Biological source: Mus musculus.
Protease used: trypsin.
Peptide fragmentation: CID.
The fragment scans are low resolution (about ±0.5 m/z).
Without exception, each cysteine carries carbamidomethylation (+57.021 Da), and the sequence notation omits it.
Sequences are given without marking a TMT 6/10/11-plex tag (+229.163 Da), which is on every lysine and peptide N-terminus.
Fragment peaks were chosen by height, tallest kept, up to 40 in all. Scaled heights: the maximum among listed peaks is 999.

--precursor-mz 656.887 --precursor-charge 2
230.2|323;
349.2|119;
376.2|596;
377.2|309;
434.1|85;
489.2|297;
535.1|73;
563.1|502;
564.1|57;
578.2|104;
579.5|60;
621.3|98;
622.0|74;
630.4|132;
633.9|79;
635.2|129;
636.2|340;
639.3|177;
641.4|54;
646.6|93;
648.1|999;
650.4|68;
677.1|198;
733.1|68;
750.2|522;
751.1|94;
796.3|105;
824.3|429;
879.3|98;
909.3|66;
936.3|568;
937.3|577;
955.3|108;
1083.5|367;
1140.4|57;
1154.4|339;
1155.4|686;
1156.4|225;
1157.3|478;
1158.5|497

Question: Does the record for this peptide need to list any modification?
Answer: No, there is none to report.

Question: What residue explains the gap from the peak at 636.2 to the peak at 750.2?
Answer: Measured gap 114.0 versus residue mass 114.0: a match to asparagine (N).

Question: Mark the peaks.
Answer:
y1 +K 376.2
y2 +I 489.2
y3 +F 636.2
y4 +N 750.2
y5 +E 879.3
y6 +G 936.3
b2 +FG 434.1
b3 +E 563.1
b4 +N 677.1
b5 +F 824.3
b6 +I 937.3
y4-NH3 733.1
a1 349.2
a3 535.1
a5 796.3
a6 909.3
precursor-H2O 2+ 648.1
b3 isotope 564.1
y4 isotope 751.1

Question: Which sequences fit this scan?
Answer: FGENFIK
Certainty: 0.99

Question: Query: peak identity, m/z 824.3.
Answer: That peak, m/z 824.3, is b5: the first 5 residues (FGENF), charge 1+.

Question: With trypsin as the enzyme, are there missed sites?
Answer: Missed sites: 0.